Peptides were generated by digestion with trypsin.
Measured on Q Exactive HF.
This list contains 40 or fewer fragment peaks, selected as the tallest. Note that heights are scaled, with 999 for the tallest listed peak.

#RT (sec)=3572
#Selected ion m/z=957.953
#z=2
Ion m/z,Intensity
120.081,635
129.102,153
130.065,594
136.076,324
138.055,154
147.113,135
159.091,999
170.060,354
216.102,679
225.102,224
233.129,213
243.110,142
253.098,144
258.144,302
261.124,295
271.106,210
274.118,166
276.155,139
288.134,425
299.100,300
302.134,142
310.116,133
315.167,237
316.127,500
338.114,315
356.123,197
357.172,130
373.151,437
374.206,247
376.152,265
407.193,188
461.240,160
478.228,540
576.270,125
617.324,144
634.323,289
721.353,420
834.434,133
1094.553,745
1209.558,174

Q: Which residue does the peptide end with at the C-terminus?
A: Lysine [K].

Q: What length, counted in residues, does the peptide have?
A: It contains 17 residues.

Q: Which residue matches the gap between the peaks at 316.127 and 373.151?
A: The gap is 57.024, which matches glycine (G), residue mass 57.021.

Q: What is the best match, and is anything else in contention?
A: WEGFSVDPYLSGVAMEK
ID confidence: very high

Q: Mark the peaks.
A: 159.09 = W immonium, 1094.55 = y10, 120.08 = F immonium, 478.23 = y4, 316.13 = b2, 373.15 = b3, 288.13 = a2, 721.35 = y7, 136.08 = Y immonium, 258.14 = y2-H2O, 261.12 = internal-PY, 634.32 = y6, 376.15 = internal-DPY, 374.21 = internal-PYL, 315.17 = internal-SGVA, 233.13 = internal-PY-CO, 407.19 = y3, 1209.56 = y11, 461.24 = internal-PYLS, 129.10 = y1-H2O, 617.32 = internal-PYLSGV, 302.13 = internal-SVD, 276.16 = y2, 147.11 = y1, 834.43 = y8

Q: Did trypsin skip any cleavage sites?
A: No missed sites.

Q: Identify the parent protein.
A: Probable beta-glucosidase L (bglL, Q4WGT3, Aspergillus fumigatus), residues 143 to 159 (other genes whose proteins hold it: 4).

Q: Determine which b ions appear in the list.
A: b2 and b3.